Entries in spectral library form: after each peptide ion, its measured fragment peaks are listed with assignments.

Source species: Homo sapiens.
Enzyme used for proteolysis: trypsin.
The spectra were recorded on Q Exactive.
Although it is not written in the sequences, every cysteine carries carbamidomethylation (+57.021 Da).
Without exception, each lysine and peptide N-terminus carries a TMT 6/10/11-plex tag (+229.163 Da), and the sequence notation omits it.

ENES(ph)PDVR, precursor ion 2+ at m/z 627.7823
110.071 14
112.087 43 [immonium R-NH3]
115.086 31
116.070 42
142.097 66
157.108 18 [y(1)-H2O]
158.092 94 [y(1)-NH3]
175.119 366 [y(1)]
175.156 24
176.159 46
188.159 50
213.087 44 [PD internal]
214.154 13
215.138 15
230.170 184 [tag ion]
239.149 35
246.156 28
248.181 12
250.118 16
256.176 18 [y(2)-H2O]
257.160 93 [y(2)-NH3]
274.187 999 [y(2)]
284.171 13
303.222 20
331.217 83 [a(1)]
354.177 14
359.212 120 [b(1)]
361.686 32
362.179 15
370.692 44
372.188 16 [y(3)-NH3]
376.239 24
433.689 12
442.202 18
445.260 32 [a(2)]
456.227 16 [b(2)-NH3]
469.240 26 [y(4)-NH3]
472.251 12
473.254 129 [b(2)]
486.266 64 [y(4)]
555.287 24 [y(5)-H3PO4]
573.299 12
574.302 91 [a(3)]
578.793 75 [precursor-H3PO4++]
587.795 43
602.297 97 [b(3)]
653.308 15
661.333 21
671.318 142 [b(4)-H3PO4]
689.329 52
740.374 19
768.370 32 [b(5)-H3PO4]
798.372 28 [y(7)-H3PO4]
811.414 24
829.425 13
865.386 23
866.372 29
883.396 257 [b(6)-H3PO4]
901.407 116
981.430 21
998.450 49
999.448 87
1016.459 18
1017.452 23
Confidence in the match: 99%

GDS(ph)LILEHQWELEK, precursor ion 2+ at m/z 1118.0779
110.071 310 [immonium H]
120.081 60
138.055 175
168.065 66
175.118 60
176.159 98
188.159 135
204.086 95
230.170 999 [tag ion]
243.026 131
249.097 86 [EH-H2O internal]
266.125 132 [HQ internal]
267.108 124 [EH internal]
287.192 100 [b(1)]
300.772 52
304.218 90
330.233 61
359.248 57 [y(1)-NH3]
376.275 582 [y(1)]
402.219 579 [b(2)]
461.254 61
470.239 64
471.240 537 [b(3)-H3PO4]
473.328 251
489.251 148
505.317 300 [y(2)]
556.328 317
574.339 179
581.250 71 [EHQW internal]
584.324 496 [b(4)-H3PO4]
586.413 56
602.333 247
618.402 329 [y(3)]
669.414 145
678.251 51
687.424 68
694.325 64
697.406 402 [b(5)-H3PO4]
715.419 294
729.439 66 [y(4)-H2O]
747.444 290 [y(4)]
767.384 58 [a(5)]
795.384 103 [b(5)]
810.491 307 [b(6)-H3PO4]
823.371 74
828.503 123
911.541 96
933.520 283 [y(5)]
939.532 382 [b(7)-H3PO4]
957.542 102
1037.510 60 [b(7)]
1043.570 65 [y(6)-H2O]
1044.550 76 [y(6)-NH3]
1048.597 80
1061.582 154 [y(6)]
1069.088 94 [precursor-H3PO4++]
1076.592 130 [b(8)-H3PO4]
1078.090 105
1093.620 67
1094.593 72
1198.640 211 [y(7)]
1204.652 93 [b(9)-H3PO4]
1327.690 66 [y(8)]
2141.100 60
Confidence in the match: 99%